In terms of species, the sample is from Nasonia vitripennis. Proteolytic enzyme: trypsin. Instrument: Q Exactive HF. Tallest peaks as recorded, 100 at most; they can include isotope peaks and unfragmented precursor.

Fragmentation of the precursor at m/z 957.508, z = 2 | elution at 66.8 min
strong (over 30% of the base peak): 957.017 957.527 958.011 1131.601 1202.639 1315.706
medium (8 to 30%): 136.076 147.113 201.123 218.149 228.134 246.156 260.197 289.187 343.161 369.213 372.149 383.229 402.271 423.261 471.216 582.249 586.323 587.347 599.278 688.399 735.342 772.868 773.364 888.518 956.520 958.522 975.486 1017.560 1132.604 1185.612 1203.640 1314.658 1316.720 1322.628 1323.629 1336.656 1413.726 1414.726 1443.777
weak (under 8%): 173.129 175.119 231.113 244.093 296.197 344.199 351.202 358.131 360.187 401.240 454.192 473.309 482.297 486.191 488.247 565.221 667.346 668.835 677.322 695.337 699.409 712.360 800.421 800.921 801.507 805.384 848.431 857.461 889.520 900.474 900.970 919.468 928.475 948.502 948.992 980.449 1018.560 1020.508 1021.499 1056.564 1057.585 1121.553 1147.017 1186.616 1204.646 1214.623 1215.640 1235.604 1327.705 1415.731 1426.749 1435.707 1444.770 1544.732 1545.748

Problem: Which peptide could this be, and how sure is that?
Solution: LNDQQLANESLTNALAAK, probability 0.90

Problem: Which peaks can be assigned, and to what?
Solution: 1202.639 y12, 1131.601 y11, 1315.706 y13, 1203.640 y12 isotope, 888.518 y9, 1316.720 y13 isotope, 147.113 y1, 599.278 b5, 289.187 y3, 1017.560 y10, 343.161 b3, 688.399 y7, 1185.612 y12-NH3, 1132.604 y11 isotope, 201.123 y2-NH3, 228.134 b2, 587.347 y6, 218.149 y2, 1443.777 y14, 471.216 b4, 582.249 b5-NH3, 402.271 y4, 372.149 int. DQQ, 948.992 prec-NH3²⁺, 889.520 y9 isotope, 712.360 b6, 1186.616 y12-NH3 isotope, 948.502 prec-H2O²⁺, 1444.770 y14 isotope, 244.093 int. DQ, 473.309 y5, 695.337 b6-NH3, 1018.560 y10 isotope, 486.191 int. NDQQ, 1426.749 y14-NH3, 454.192 b4-NH3, 1204.646 y12 2nd isotope

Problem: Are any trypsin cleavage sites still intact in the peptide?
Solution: Zero.

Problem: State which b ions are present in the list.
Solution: b2, b3, b4, b5 and b6.

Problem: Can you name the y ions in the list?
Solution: y1, y2, y3, y4, y5, y6, y7, y9, y10, y11, y12, y13 and y14.